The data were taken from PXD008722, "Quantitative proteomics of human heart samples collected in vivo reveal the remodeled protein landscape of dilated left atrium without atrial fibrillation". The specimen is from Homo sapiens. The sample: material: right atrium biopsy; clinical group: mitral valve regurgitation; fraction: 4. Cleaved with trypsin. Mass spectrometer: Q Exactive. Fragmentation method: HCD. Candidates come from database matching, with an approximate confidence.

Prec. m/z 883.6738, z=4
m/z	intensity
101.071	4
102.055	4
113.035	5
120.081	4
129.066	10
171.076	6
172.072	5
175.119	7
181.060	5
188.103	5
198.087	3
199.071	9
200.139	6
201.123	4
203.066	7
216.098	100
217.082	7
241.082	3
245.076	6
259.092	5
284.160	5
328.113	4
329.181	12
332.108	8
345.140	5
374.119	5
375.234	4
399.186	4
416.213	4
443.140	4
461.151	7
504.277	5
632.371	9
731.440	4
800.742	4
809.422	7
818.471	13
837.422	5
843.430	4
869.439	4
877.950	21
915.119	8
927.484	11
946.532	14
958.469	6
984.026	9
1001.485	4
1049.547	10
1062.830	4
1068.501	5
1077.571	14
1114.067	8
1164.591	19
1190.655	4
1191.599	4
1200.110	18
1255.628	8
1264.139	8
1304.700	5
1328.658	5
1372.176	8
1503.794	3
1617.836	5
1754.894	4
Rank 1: TNISDEESEQATEMLVHNAQNLMQSVKETVR
How sure: 0.99
Lower-ranked matches: nothing close
Modified residues: none | Chemical formula: C144H239N43O56S2 | Calculated monoisotopic mass: 3530.6617 Da | Explained intensity: 85% | Backbone bonds with an ion: 25 of 30 | Protein's organism: Homo sapiens
Labelled peaks:
* 101.071 = Q immonium
* 102.055 = E immonium
* 175.119 = y1+
* 188.103 = a2+
* 198.087 = b2-H2O+
* 199.071 = b2-NH3+
* 201.123 = int(IS)
* 203.066 = int(SD)
* 216.098 = b2+
* 217.082 = int(ES)
* 241.082 = int(EE-H2O)
* 245.076 = int(DE)
* 259.092 = int(EE)
* 329.181 = b3+
* 332.108 = int(SDE)
* 345.140 = int(SEQ)
* 374.119 = int(DEE)
* 375.234 = y3+
* 399.186 = b4-NH3+
* 416.213 = b4+
* 461.151 = int(SDEE)
* 504.277 = y4+
* 632.371 = y5+
* 731.440 = y6+
* 809.422 = y14++
* 818.471 = y7+
* 869.439 = y15-NH3++
* 877.950 = y15++
* 915.119 = y24+++
* 927.484 = y16++
* 946.532 = y8+
* 984.026 = y17++
* 1049.547 = y18++
* 1068.501 = y28+++
* 1077.571 = y9+
* 1114.067 = y19++
* 1164.591 = y20++
* 1190.655 = y10+
* 1191.599 = y21-NH3++
* 1200.110 = y21++
* 1255.628 = y22-NH3++
* 1264.139 = y22++
* 1304.700 = y11+
* 1328.658 = y23++
* 1372.176 = y24++
* 1503.794 = y13+
* 1617.836 = y14+
* 1754.894 = y15+